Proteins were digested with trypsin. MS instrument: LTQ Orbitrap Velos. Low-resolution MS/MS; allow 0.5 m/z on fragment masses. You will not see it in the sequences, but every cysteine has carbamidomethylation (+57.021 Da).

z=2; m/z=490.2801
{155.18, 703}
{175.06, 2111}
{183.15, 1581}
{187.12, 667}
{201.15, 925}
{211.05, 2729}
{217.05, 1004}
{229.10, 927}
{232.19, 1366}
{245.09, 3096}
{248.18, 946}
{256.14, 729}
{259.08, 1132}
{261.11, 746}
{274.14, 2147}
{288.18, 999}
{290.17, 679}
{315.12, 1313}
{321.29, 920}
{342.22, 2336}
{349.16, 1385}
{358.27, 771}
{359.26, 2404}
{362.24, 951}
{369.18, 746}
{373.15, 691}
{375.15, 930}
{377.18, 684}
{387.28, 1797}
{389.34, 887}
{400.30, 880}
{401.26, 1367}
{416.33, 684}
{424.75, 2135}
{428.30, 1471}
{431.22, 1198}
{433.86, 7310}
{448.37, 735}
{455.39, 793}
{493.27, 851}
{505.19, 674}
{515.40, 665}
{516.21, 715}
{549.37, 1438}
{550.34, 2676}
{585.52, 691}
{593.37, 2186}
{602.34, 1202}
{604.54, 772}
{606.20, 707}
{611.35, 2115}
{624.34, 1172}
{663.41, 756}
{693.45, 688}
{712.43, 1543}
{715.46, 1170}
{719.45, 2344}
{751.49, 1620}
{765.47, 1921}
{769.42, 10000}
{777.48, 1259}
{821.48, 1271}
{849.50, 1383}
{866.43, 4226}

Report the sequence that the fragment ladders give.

Precursor: m/z 490.2801; charge: 2+; neutral mass: 978.546 Da.

y ladder as read from the C-terminus, with water plus a proton (19.018) as the base:
y2 248.18: +229.16 = a gap that may be D + N, or K/Q + T (this step gives no order)
y3 349.16: +100.98 = T
y4 448.37: +99.21 = V
y5 611.35: +162.98 = Y
y6 712.43: +101.08 = T
y7 769.42: +56.99 = G
y8 866.43: +97.01 = P
Last y ion to whole peptide (MH+): 113.12 = L/I

Start at 1.007 (a proton) and follow the b series from the N-terminus:
b2 211.05: +210.04 = a gap that may be L/I + P (this step gives no order)
b4 369.18: +158.13 = a gap that may be A + S, or G + T (this step gives no order)

That gives LPGTYVT(229.16 Da); these steps do not settle the rest. L stands for leucine or isoleucine, which have the same mass.

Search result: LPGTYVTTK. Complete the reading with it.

- TK: calculated 229.143, observed 229.16
Calculated mass 978.539 Da; observed 978.546 Da.

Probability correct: 99%
Ion assignments: a2+ = 183.15 | b2+ = 211.05 | y2+ = 248.18 | y3+ = 349.16 | b4+ = 369.18 | y4-NH3+ = 431.22 | y8++ = 433.86 | y4+ = 448.37 | y5-H2O+ = 593.37 | y5+ = 611.35 | y6+ = 712.43 | y7+ = 769.42 | y8+ = 866.43